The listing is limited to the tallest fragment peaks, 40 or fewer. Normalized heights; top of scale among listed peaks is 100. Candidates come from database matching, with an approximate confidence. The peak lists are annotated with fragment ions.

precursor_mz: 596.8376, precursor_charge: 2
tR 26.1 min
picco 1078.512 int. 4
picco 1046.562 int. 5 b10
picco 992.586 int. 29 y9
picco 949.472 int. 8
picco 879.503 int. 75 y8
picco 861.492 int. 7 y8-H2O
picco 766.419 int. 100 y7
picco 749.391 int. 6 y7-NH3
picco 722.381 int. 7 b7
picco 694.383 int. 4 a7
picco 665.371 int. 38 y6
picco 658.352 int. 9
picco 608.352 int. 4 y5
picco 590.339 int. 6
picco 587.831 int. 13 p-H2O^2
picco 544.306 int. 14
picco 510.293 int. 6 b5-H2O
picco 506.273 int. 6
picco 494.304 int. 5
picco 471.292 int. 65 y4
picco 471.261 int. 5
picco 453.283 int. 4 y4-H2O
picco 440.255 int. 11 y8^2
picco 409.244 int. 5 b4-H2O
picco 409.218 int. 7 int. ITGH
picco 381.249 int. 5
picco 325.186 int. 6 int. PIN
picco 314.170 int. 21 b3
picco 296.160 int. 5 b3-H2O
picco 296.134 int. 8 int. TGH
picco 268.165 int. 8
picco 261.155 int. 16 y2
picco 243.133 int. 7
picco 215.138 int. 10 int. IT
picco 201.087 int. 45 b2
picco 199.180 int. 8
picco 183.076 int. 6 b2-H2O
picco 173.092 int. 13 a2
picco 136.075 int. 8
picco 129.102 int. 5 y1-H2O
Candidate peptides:
- EAIITGHPINK: very high, 99%
Formula: C53H89N15O16
Intensity explained: 85%
Bonds covered: 8 of 10
Organism: Staphylococcus aureus
Precursor neutral mass: 1191.661 Da
Order not fixed by the main ion series: E1-A2, P8-I9

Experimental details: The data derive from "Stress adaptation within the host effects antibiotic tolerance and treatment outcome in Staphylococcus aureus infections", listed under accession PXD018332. The sample derives from Staphylococcus aureus. Sample details: extract: insoluble protein fraction, trypsin digest. The protease used was trypsin. What were the spectra measured on? Q Exactive.